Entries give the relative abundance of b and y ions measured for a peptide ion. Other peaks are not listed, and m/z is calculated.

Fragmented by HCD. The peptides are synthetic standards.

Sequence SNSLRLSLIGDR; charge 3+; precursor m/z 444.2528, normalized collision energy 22
174.087 | 0.04 [y3^2]
175.119 | 0.04 [y1]
202.082 | 0.19 [b2]
230.629 | 0.10 [y4^2]
287.171 | 0.02 [y5^2]
289.114 | 0.03 [b3]
290.146 | 0.01 [y2]
336.195 | 0.02 [b6^2]
347.167 | 0.48 [y3]
379.711 | 0.04 [b7^2]
436.253 | 0.02 [b8^2]
460.251 | 0.34 [y4]
465.280 | 0.08 [y8^2]
521.822 | 0.16 [y9^2]
558.299 | 0.02 [b5]
565.338 | 1.00 [y10^2]
573.336 | 0.11 [y5]
622.359 | 0.12 [y11^2]
660.367 | 0.03 [y6]
671.383 | 0.02 [b6]
758.416 | 0.06 [b7]
871.500 | 0.13 [b8]

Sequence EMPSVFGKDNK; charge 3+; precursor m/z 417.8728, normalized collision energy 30
147.113 | 0.29 [y1]
261.090 | 0.10 [b2]
261.156 | 0.55 [y2]
354.687 | 0.24 [y6^2]
376.183 | 0.18 [y3]
404.222 | 0.17 [y7^2]
447.738 | 0.41 [y8^2]
496.264 | 1.00 [y9^2]
504.278 | 0.08 [y4]
561.299 | 0.45 [y5]
708.367 | 0.99 [y6]
807.436 | 0.37 [y7]
894.468 | 0.58 [y8]

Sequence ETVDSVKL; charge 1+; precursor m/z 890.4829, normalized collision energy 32
231.098 | 0.17 [b2]
260.197 | 1.00 [y2]
330.166 | 0.12 [b3]
359.265 | 0.15 [y3]
445.193 | 0.18 [b4]
446.297 | 0.28 [y4]
532.225 | 0.34 [b5]
561.324 | 0.19 [y5]
631.293 | 0.06 [b6]
759.388 | 0.07 [b7]

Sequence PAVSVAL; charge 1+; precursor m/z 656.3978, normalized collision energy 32
169.097 | 1.00 [b2]
203.139 | 0.16 [y2]
268.166 | 0.99 [b3]
355.198 | 0.68 [b4]
389.239 | 0.04 [y4]
454.266 | 0.40 [b5]
488.308 | 0.04 [y5]
525.303 | 0.30 [b6]

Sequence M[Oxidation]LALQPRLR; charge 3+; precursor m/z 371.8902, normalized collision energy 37
175.119 | 1.00 [y1]
261.127 | 0.08 [b2]
271.182 | 0.77 [y4^2]
288.203 | 0.37 [y2]
332.164 | 0.03 [b3]
335.211 | 0.28 [y5^2]
391.753 | 0.50 [y6^2]
427.272 | 0.98 [y7^2]
444.304 | 0.03 [y3]
483.814 | 0.18 [y8^2]
541.357 | 0.50 [y4]
669.415 | 0.08 [y5]
782.500 | 0.03 [y6]

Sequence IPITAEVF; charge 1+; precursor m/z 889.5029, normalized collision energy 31
166.086 | 0.07 [y1]
211.144 | 0.94 [b2]
265.155 | 0.10 [y2]
324.228 | 0.29 [b3]
394.197 | 0.05 [y3]
425.276 | 0.50 [b4]
496.313 | 0.28 [b5]
566.282 | 0.07 [y5]
625.356 | 1.00 [b6]
724.424 | 0.32 [b7]
776.419 | 0.17 [y7]

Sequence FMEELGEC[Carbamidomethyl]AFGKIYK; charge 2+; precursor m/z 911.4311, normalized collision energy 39
147.113 | 0.39 [y1]
279.116 | 1.00 [b2]
310.176 | 0.73 [y2]
408.159 | 0.54 [b3]
423.260 | 0.25 [y3]
493.760 | 0.02 [y8^2]
537.201 | 0.33 [b4]
551.355 | 0.17 [y4]
586.792 | 0.02 [y10^2]
608.377 | 0.50 [y5]
643.334 | 0.02 [y11^2]
650.285 | 0.05 [b5]
755.445 | 0.28 [y6]
826.482 | 0.16 [y7]
986.513 | 0.23 [y8]
1115.555 | 0.07 [y9]
1172.577 | 0.38 [y10]
1285.661 | 0.18 [y11]
1414.703 | 0.06 [y12]
1543.746 | 0.02 [y13]

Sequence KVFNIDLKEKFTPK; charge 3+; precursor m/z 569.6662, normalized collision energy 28
147.113 | 0.12 [y1]
228.171 | 0.14 [b2]
244.166 | 0.15 [y2]
345.213 | 0.03 [y3]
359.200 | 0.01 [b6^2]
375.239 | 0.02 [b3]
439.261 | 0.03 [y7^2]
492.282 | 0.02 [y4]
495.803 | 0.34 [y8^2]
544.311 | 0.02 [b9^2]
553.316 | 0.05 [y9^2]
608.358 | 0.03 [b10^2]
609.858 | 0.05 [y10^2]
620.377 | 0.04 [y5]
666.880 | 0.12 [y11^2]
717.393 | 0.11 [b6]
732.417 | 0.10 [b12^2]
740.414 | 1.00 [y12^2]
749.419 | 0.08 [y6]
780.943 | 0.04 [b13^2]
789.948 | 0.04 [y13^2]
877.514 | 0.03 [y7]
990.598 | 0.02 [y8]
1105.625 | 0.02 [y9]
1218.709 | 0.01 [y10]

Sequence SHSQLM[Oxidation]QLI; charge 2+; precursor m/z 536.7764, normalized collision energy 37
132.102 | 0.21 [y1]
225.098 | 0.41 [b2]
245.186 | 0.13 [y2]
277.140 | 0.09 [b5^2]
312.130 | 0.10 [b3]
350.658 | 0.30 [b6^2]
414.687 | 0.02 [b7^2]
440.189 | 0.44 [b4]
553.273 | 1.00 [b5]
700.308 | 0.54 [b6]
828.367 | 0.33 [b7]
941.451 | 0.02 [b8]

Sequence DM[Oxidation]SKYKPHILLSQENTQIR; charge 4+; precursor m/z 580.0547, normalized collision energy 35
175.119 | 0.66 [y1]
208.634 | 0.02 [y3^2]
259.158 | 0.06 [y4^2]
263.070 | 0.26 [b2]
288.203 | 0.48 [y2]
350.102 | 0.10 [b3]
372.855 | 0.02 [b9^3]
410.550 | 0.07 [b10^3]
416.262 | 0.55 [y3]
448.244 | 0.03 [b11^3]
477.255 | 0.08 [b12^3]
478.197 | 0.03 [b4]
488.246 | 0.03 [y8^2]
502.237 | 0.19 [b8^2]
517.309 | 0.75 [y4]
544.788 | 0.27 [y9^2]
558.779 | 0.40 [b9^2]
601.330 | 0.30 [y10^2]
615.321 | 0.74 [b10^2]
631.352 | 1.00 [y5]
634.652 | 0.03 [b16^3]
641.260 | 0.04 [b5]
657.872 | 0.24 [y11^2]
671.863 | 0.65 [b11^2]
715.379 | 0.47 [b12^2]
760.395 | 0.42 [y6]
779.408 | 0.17 [b13^2]
843.930 | 0.08 [b14^2]